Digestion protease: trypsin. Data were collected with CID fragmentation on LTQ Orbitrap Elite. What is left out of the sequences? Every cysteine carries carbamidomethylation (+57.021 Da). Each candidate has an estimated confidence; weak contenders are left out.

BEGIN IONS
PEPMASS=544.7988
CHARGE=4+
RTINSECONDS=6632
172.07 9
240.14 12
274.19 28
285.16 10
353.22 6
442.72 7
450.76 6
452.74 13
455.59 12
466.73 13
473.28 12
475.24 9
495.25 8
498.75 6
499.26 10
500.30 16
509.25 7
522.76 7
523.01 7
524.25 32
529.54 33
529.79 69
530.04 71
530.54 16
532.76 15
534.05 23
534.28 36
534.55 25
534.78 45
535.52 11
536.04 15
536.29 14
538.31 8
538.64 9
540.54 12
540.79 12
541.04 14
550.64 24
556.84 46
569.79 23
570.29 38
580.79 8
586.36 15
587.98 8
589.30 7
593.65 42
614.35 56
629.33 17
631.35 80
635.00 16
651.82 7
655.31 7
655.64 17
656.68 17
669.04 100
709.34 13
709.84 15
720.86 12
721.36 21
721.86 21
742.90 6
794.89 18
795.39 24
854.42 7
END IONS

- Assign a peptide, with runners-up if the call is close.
  [Carbamyl]-QILEREHDLVLPMREVR [fairly high]

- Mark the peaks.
  172.07 [b1], 274.19 [y2], 285.16 [b2], 450.76 [y7^2], 455.59 [y11^3], 466.73 [b7-NH3^2], 475.24 [b7^2], 500.30 [y8^2], 524.25 [b8-NH3^2], 532.76 [b8^2], 540.54 [p-NH3^4], 540.79 [p-NH3^4 isotope], 541.04 [p-NH3^4 2nd isotope], 550.64 [y13^3], 556.84 [y9^2], 580.79 [b9-NH3^2], 593.65 [y14^3], 614.35 [y10^2], 631.35 [y15^3], 635.00 [b15^3], 669.04 [y16^3]

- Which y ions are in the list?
  y2, y7, y8, y9, y10, y11, y13, y14, y15 and y16.

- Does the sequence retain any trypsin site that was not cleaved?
  2 altogether: after R5 and R14.